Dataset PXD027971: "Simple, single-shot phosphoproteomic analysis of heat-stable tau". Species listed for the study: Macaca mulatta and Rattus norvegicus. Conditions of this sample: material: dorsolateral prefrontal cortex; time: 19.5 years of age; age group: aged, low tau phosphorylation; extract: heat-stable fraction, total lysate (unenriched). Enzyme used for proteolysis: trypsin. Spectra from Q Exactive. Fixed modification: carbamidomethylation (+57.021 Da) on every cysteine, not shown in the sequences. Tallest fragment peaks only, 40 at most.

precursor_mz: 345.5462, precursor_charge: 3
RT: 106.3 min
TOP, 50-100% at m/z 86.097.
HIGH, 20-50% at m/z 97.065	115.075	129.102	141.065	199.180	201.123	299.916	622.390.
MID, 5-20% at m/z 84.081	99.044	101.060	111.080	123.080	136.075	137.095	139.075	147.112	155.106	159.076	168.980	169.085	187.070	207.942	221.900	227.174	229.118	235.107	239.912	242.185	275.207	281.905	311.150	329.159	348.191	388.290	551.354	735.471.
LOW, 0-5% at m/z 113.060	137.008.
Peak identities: 147.112 y1 +K, 275.207 y2 +K, 388.290 y3 +L, 551.354 y4 +Y, 622.390 y5 +A, 735.471 y6 +I, 187.070 b2 +AD, 129.102 y1-H2O, 159.076 a2, 348.191 int IAY, 84.081 imm K-NH3, 86.097 imm L/I, 136.075 imm Y
Top hit: ADLIAYLKK - 99%
Mods: none
Molecular formula: C49H83N11O13
Calculated monoisotopic mass: 1033.6172 Da
Explained intensity: 47%
Measured neutral mass: 1033.617 Da
Residues whose order the peaks leave open: A1-D2